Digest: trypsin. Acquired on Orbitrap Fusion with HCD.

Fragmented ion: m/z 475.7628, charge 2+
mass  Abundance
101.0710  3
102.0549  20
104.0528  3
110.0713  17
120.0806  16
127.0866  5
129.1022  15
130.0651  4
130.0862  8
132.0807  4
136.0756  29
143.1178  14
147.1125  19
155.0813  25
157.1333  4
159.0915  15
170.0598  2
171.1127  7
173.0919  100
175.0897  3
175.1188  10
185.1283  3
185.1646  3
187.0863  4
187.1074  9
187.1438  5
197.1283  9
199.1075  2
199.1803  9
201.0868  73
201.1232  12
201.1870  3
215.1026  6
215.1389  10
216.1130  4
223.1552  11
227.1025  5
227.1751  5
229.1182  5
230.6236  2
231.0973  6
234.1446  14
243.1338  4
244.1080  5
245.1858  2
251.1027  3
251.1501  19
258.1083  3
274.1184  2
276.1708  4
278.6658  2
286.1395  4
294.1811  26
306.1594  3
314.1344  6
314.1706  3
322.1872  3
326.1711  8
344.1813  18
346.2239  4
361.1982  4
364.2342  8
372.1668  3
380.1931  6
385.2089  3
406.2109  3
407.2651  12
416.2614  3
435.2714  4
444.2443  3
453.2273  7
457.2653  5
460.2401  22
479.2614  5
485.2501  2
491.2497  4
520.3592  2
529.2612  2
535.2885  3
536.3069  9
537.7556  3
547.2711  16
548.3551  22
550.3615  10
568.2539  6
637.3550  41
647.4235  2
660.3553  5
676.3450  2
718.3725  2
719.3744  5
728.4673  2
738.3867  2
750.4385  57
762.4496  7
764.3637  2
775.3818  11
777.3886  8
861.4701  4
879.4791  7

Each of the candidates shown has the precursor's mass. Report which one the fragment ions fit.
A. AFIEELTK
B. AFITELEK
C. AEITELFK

C: AEITELFK.

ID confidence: near certain
Identified fragments:
102.0549 imm(E)
120.0806 imm(F)
129.1022 y1-H2O
130.0862 y1-NH3
147.1125 y1
173.0919 a2
201.0868 b2
276.1708 y2-H2O
294.1811 y2
314.1706 b3
326.1711 int. EIT-H2O
344.1813 int. EIT
407.2651 y3
457.2653 int. ITEL
491.2497 int. TELF
536.3069 y4
637.3550 y5
750.4385 y6
861.4701 y7-H2O
879.4791 y7
Probably co-isolated: HILIAVDLSPESK/3 at m/z 474.60, with y2 234.1446, b2 251.1501, b3 364.2342, y4 460.2401, y5 547.2711, b5 548.3551, b6 647.4235, y6 660.3553, b7 762.4496, y7 775.3818